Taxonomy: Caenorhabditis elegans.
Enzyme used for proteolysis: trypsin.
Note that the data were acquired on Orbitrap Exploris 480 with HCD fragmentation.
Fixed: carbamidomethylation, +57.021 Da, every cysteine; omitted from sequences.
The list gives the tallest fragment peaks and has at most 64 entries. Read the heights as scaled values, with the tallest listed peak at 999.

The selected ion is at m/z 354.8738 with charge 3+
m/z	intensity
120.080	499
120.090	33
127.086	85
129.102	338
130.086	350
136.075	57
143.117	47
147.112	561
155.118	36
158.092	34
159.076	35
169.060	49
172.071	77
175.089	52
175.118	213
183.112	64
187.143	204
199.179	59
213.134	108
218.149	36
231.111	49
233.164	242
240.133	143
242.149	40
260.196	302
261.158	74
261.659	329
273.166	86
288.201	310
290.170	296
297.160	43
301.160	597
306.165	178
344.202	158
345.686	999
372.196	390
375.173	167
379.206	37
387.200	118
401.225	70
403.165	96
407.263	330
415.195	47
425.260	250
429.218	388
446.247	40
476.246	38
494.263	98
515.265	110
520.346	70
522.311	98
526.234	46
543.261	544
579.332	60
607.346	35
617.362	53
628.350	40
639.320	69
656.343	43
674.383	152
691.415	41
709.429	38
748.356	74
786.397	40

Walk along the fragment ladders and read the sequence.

Taking the precursor at m/z 354.8738 with its charge of 3+, we get a neutral mass of 1061.600 Da.

y series | from C-terminus | start H2O + H+ (19.018):
y1 147.112: +128.094 = K
y2 260.196: +113.084 = L/I
y3 407.263: +147.067 = F
y4 520.346: +113.083 = L/I
y6 691.415: +171.069 = maybe G + N; order not shown
Last y ion to whole peptide (MH+): 371.19 = an unresolved gap

Take a proton (1.007) as the start and read the b series from the N-terminus:
b ion 301.160: +300.153 = an unresolved gap
b ion 372.196: +71.036 = A
b ion 429.218: +57.022 = G
b ion 543.261: +114.043 = N
b ion 656.343: +113.082 = L/I
From the last b ion to the whole peptide (MH+, less water): 388.25 = an unresolved gap

From these steps alone: [gap 300.153]AGNLFLK. Mass does not tell L from I, so L stands for either.

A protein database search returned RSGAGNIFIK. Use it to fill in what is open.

Gap 300.153 -> RSG (300.155)
The peptide's calculated mass is 1061.598 Da.

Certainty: 99%
Fragment ions: 120.080 = immonium F | 129.102 = y1-18 | 130.086 = y1-17 | 147.112 = y1 | 172.071 = internal GN | 233.164 = internal IF-28 | 260.196 = y2 | 261.158 = internal IF | 273.166 = a3 | 301.160 = b3 | 344.202 = a4 | 372.196 = b4 | 401.225 = a5 | 407.263 = y3 | 429.218 = b5 | 515.265 = a6 | 520.346 = y4 | 526.234 = b6-17 | 543.261 = b6 | 617.362 = y5-17 | 628.350 = a7 | 639.320 = b7-17 | 656.343 = b7 | 674.383 = y6-17 | 691.415 = y6